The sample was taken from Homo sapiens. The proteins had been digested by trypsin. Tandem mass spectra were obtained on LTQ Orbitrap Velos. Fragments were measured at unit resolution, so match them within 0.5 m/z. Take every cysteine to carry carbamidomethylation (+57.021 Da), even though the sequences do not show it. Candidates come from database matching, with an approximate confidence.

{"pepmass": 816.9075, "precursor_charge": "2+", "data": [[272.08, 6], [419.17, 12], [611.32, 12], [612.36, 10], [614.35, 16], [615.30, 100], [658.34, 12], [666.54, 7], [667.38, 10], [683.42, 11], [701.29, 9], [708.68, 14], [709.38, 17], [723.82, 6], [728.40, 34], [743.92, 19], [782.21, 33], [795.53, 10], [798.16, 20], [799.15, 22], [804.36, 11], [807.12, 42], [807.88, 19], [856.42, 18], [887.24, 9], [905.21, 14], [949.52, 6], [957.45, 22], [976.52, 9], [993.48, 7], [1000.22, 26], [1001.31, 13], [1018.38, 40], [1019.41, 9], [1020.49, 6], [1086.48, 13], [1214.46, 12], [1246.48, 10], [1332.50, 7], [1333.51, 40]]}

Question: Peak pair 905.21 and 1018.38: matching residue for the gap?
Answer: The spacing comes out at 113.17. That corresponds to leucine or isoleucine (L/I), residue mass 113.08.

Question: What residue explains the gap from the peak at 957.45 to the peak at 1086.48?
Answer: The match is glutamate (E): gap 129.03, residue mass 129.04.

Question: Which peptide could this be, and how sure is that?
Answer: WLSCETQLPVSFR(+10)
Probability correct: 99%

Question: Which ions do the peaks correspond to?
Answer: 272.08 [a2] | 419.17 [y3] | 615.30 [y5] | 658.34 [y11-H2O++ or b5-H2O] | 667.38 [y11++] | 723.82 [y12++] | 728.40 [y6] | 856.42 [y7] | 887.24 [b7-H2O] | 905.21 [b7] | 957.45 [y8] | 1018.38 [b8] | 1019.41 [b8 iso1] | 1086.48 [y9] | 1214.46 [b10] | 1246.48 [y10] | 1333.51 [y11]

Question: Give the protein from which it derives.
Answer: U5 small nuclear ribonucleoprotein 200 kDa helicase (SNRNP200, O75643), residues 1275 to 1287.

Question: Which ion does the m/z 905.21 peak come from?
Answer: The identity of the m/z 905.21 peak is b7: the first 7 residues (WLSCETQ), charge 1+.

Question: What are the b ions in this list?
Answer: b7, b8 and b10.

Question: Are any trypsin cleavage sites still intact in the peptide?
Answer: None present.